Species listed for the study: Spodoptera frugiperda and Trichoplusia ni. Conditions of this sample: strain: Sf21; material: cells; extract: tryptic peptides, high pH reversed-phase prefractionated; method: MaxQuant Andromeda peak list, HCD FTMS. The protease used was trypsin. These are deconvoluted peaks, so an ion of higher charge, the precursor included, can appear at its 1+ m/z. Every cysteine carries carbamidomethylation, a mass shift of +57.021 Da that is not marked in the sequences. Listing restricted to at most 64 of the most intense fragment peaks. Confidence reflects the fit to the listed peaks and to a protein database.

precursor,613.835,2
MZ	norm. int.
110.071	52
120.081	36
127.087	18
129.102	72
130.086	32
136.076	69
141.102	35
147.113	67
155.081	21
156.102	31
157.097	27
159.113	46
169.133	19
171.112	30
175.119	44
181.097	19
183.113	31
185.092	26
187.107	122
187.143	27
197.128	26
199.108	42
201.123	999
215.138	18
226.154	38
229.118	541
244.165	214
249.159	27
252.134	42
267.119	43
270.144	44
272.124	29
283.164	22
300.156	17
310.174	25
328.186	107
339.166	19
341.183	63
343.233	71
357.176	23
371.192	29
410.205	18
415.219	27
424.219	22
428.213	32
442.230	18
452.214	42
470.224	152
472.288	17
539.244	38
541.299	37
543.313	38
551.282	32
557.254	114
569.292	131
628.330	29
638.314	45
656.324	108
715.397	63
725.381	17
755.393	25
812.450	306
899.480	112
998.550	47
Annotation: {"y1-H2O": 129.10, "y1-NH3": 130.09, "y1": 147.11, "internal SP-CO": 157.10, "internal VS-CO": 159.11, "internal VP-CO": 169.13, "internal PT-CO": 171.11, "internal PT-H2O": 181.10, "internal SP": 185.09, "internal VS": 187.11, "internal VP": 197.13, "internal PT": 199.11, "a2": 201.12, "y2-H2O": 226.15, "b2": 229.12, "y2": 244.17, "internal PTA-H2O": 252.13, "internal PTA": 270.14, "internal AAE": 272.12, "internal AEV": 300.16, "b3-H2O": 310.17, "b3": 328.19, "internal PTAA": 341.18, "y3": 343.23, "internal SPTA": 357.18, "internal AAEV": 371.19, "b4": 415.22, "internal PTAAE": 470.22, "y5": 543.31, "internal PTAAEV": 569.29, "y7": 715.40, "b8": 755.39, "y8": 812.45, "y9": 899.48, "y10": 998.55}
First choice: DIVSPTAAEVPK
P(correct): 99%
Other candidates: none found
Mods: none
Formula: C54H91N13O19
Explained intensity: 78%
Backbone bonds with an ion: 9 of 11
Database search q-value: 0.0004
Measured neutral mass: 1225.655 Da